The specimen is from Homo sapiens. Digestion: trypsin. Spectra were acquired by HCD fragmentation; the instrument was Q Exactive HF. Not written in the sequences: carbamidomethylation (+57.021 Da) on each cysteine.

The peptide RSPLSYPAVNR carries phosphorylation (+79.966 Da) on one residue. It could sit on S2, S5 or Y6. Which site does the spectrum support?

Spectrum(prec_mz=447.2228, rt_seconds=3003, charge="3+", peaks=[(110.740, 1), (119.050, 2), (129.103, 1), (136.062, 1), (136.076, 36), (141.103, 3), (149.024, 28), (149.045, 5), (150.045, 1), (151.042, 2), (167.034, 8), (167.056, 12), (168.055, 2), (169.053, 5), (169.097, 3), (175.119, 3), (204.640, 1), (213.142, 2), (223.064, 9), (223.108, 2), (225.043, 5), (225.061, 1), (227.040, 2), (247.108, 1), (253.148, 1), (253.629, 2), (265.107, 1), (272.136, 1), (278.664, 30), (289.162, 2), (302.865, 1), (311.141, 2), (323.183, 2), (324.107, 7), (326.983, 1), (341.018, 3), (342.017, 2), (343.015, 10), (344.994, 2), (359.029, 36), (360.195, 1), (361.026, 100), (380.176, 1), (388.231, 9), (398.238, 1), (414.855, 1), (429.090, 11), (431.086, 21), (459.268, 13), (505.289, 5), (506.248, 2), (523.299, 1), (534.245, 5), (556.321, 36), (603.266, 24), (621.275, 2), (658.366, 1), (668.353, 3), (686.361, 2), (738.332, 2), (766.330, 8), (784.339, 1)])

When tested against b2 at 324.107 and b4 at 534.245, the placement at S2 holds and the placement at S5 does not. Localization to S2 is in line with b5^2+ at 311.141, b2 at 324.107 and b4 at 534.245; localization to Y6 is not. The modification sits at S2, so the peptide is RS[Phospho]PLSYPAVNR.

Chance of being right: 99%
Fragment assignments:
175.119 → y1
289.162 → y2
388.231 → y3
459.268 → y4
556.321 → y5
278.664 → y5^2+
360.195 → y6^2+
324.107 → b2
534.245 → b4
621.275 → b5
311.141 → b5^2+
784.339 → b6
272.136 → y2-NH3
323.183 → b3-H3PO4
523.299 → b5-H3PO4
603.266 → b5-H2O
686.361 → b6-H3PO4
766.330 → b6-H2O
506.248 → a4
136.076 → immonium Y